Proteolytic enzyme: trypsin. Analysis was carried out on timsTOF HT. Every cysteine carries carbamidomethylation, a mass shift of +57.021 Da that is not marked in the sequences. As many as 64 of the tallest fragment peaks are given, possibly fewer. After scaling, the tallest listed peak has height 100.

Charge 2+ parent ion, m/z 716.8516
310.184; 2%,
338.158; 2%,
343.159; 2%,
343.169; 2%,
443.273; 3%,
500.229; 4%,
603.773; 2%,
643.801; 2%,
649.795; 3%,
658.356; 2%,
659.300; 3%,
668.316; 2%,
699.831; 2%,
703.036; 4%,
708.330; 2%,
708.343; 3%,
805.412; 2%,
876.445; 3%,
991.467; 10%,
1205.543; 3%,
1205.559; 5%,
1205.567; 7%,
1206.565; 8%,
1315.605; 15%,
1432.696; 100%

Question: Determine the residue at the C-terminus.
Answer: Lysine, symbol K.

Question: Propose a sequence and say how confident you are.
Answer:
* VQDVDAFHDMKK: near certain, 99%

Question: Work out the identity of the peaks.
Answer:
* 805.41 = y6
* 876.45 = y7
* 991.47 = y8
* 1205.56 = y10
* 343.16 = b3
* 643.80 = b11^2+
* 1315.61 = y11-H2O
* 708.33 = p-NH3^2+
* 1432.70 = p

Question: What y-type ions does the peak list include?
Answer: y6, y7, y8 and y10.

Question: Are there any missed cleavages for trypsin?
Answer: missed=1; after K11.